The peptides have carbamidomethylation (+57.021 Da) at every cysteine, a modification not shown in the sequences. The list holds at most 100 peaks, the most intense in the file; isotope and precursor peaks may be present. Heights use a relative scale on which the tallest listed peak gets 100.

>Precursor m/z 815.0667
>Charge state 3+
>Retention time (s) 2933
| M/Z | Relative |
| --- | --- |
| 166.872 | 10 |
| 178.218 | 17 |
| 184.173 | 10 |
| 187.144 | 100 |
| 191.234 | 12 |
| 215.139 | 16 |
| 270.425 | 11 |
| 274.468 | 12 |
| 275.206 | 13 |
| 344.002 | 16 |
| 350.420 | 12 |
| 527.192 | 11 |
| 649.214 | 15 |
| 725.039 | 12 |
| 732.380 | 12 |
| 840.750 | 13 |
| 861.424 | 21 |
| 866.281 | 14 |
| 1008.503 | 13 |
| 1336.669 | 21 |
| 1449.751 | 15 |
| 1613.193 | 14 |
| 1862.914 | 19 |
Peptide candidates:
1) TISDM[+15.9949]DTTLLTNLFENDIDKK, probability 90%
Modifications: oxidation on M5 | Calculated monoisotopic mass: 2442.1836 Da | Explained intensity: 56% | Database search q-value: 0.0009 | Protein match: KAP P-loop domain protein (Fjoh_2126, A5FI21) | Position in protein: 836-856 | Observed mass: 2442.178 Da
Fragment assignments:
m/z 187.144: a2
m/z 1336.669: y11
m/z 861.424: y7
m/z 1862.914: y16-NH3
m/z 215.139: b2
m/z 1449.751: y12
m/z 1008.503: y8
m/z 275.206: y2
m/z 732.380: y6

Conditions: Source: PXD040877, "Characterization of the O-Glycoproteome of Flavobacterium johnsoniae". The sample was obtained from Flavobacterium johnsoniae UW101. The sample: strain: UW101; extract: SDS-PAGE gel bands, trypsin digest. Digestion protease: trypsin. Run on Orbitrap Fusion Lumos.